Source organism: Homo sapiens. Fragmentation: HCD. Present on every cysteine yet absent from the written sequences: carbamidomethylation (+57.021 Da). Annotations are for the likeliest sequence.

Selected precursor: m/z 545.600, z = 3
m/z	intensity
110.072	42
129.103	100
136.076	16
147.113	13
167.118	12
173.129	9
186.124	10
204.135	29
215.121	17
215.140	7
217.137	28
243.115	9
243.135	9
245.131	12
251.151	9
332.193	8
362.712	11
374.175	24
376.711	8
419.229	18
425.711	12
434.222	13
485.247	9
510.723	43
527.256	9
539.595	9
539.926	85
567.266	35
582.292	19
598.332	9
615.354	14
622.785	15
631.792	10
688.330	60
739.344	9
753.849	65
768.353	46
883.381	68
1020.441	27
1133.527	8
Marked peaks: 129.10 -> y1-18, 539.93 -> parent-17(3+), 883.38 -> y8, 753.85 -> y13(2+), 688.33 -> y12(2+), 768.35 -> y7, 510.72 -> y9(2+), 110.07 -> imm H, 567.27 -> y10(2+), 204.14 -> y2, 217.14 -> internal MI-28, 1020.44 -> y9, 374.18 -> internal MIE, 582.29 -> y5, 419.23 -> y4, 136.08 -> imm Y, 622.79 -> y11-18(2+), 615.35 -> b5, 434.22 -> b7(2+), 147.11 -> y1, 245.13 -> internal MI, 425.71 -> b7-17(2+), 631.79 -> y11(2+), 186.12 -> y2-18, 485.25 -> b4-17, 539.60 -> parent-18(3+), 527.26 -> b9(2+), 243.14 -> internal IE, 243.12 -> b2-17, 598.33 -> b5-17, 251.15 -> internal LH, 332.19 -> y3, 1133.53 -> y10, 376.71 -> b6(2+), 215.14 -> internal IE-28
Sequences that fit:
1. KMIELHN[Deamidated]GEYSQGK (0.99)
Theoretical neutral mass: 1633.7770 Da
Species: Homo sapiens
Observed mass: 1633.778 Da
Residues the ladder does not order: G8-E9